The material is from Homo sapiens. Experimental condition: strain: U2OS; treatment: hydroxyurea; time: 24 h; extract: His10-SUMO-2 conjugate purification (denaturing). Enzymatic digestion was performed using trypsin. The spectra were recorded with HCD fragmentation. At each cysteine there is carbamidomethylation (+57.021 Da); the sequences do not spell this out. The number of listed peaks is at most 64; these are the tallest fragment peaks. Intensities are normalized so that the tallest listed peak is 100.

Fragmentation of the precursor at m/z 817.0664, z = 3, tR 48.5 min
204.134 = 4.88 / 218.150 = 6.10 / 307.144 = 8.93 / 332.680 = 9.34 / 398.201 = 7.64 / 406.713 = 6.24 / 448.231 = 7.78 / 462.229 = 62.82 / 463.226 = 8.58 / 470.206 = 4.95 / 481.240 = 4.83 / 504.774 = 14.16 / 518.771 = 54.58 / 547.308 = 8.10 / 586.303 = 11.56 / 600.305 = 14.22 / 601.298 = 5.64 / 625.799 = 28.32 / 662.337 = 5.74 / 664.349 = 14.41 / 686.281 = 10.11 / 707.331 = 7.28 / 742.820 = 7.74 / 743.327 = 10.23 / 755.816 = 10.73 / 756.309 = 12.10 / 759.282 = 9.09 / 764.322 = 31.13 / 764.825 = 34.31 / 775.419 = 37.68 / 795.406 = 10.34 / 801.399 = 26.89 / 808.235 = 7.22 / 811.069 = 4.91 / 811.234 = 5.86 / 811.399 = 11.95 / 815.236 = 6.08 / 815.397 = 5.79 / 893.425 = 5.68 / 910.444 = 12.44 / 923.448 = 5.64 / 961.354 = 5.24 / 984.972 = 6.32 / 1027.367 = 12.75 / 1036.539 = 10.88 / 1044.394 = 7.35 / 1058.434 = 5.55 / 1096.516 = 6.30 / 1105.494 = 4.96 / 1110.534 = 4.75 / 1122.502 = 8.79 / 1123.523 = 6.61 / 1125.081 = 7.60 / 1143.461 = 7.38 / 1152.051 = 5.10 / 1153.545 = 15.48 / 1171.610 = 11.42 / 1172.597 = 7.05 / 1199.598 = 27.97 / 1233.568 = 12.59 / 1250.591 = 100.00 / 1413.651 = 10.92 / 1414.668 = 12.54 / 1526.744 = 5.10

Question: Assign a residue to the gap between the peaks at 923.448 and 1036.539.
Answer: The match is leucine or isoleucine (L/I): gap 113.091, residue mass 113.084.

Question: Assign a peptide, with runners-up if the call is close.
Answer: ERQLHMQLYPGWSARDNYGK (very strong, 98%)

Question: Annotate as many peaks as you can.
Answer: [(204.134, "y2+"), (481.240, "y4+"), (910.444, "y8+"), (1096.516, "y9+"), (1153.545, "y10+"), (1250.591, "y11+"), (625.799, "y11++"), (1413.651, "y12+"), (707.331, "y12++"), (1526.744, "y13+"), (893.425, "y15++"), (664.349, "b5+"), (332.680, "b5++"), (795.406, "b6+"), (398.201, "b6++"), (923.448, "b7+"), (462.229, "b7++"), (1036.539, "b8+"), (518.771, "b8++"), (1199.598, "b9+"), (600.305, "b9++"), (984.972, "b16++"), (1123.523, "b18++"), (1152.051, "b19++"), (463.226, "y4-H2O+"), (1233.568, "y11-NH3+"), (1171.610, "a9+"), (811.069, "p-H2O+++"), (811.399, "p-NH3+++")]

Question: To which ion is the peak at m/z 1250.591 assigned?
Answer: m/z 1250.591 = y11+; the last 11 residues (PGWSARDNYGK), charge 1+.

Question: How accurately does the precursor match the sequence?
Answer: By calculation the m/z is 817.0658, which means an error of +0.7 ppm.

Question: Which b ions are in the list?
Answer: b5, b6, b7, b8, b9, b16, b18 and b19.